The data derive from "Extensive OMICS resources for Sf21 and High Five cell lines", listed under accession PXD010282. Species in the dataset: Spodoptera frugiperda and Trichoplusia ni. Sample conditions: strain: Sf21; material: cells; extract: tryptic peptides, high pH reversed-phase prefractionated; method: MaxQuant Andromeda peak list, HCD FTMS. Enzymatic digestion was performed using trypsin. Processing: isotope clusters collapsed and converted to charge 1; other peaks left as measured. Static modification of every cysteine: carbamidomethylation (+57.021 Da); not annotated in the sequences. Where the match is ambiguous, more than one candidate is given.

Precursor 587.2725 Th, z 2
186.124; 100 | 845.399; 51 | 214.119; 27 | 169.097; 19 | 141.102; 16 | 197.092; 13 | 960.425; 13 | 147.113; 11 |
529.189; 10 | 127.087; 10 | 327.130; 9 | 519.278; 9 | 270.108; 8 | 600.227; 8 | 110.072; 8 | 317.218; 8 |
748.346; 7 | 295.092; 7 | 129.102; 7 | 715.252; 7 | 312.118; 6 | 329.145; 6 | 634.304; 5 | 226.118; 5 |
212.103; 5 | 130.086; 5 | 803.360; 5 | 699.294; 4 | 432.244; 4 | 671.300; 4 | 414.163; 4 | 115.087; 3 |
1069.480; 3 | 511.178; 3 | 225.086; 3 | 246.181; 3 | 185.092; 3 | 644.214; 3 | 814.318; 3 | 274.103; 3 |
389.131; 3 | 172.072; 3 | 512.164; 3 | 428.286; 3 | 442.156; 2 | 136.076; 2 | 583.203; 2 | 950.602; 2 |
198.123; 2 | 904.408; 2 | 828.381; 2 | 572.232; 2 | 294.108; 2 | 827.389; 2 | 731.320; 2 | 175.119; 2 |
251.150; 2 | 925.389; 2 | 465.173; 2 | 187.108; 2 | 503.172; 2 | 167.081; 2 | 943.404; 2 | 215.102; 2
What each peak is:
y1 147.113
y2 246.181
y3 317.218
y4 432.244
y5 519.278
y6 634.304
y7 748.346
y8 845.399
y9 960.425
b2 214.119
b3 329.145
y1-H2O 129.102
y1-NH3 130.086
y7-NH3 731.320
y8-H2O 827.389
y9-NH3 943.404
b2-NH3 197.092
b3-NH3 312.118
a2 186.124
internal-VD-CO 187.108
internal-PN 212.103
internal-VD 215.102
internal-SDA 274.103
internal-DPN 327.130
internal-DSDA 389.131
internal-PNDS 414.163
internal-DPND 442.156
internal-PNDSD 529.189
internal-PNDSDA 600.227
Top candidate: NVDPNDSDAVK (almost certain, 99%)
Modifications: none
Elemental formula: C47H76N14O21
Calculated mass: 1172.5309 Da
Error: -0.4 ppm
Bonds covered: 9 of 10
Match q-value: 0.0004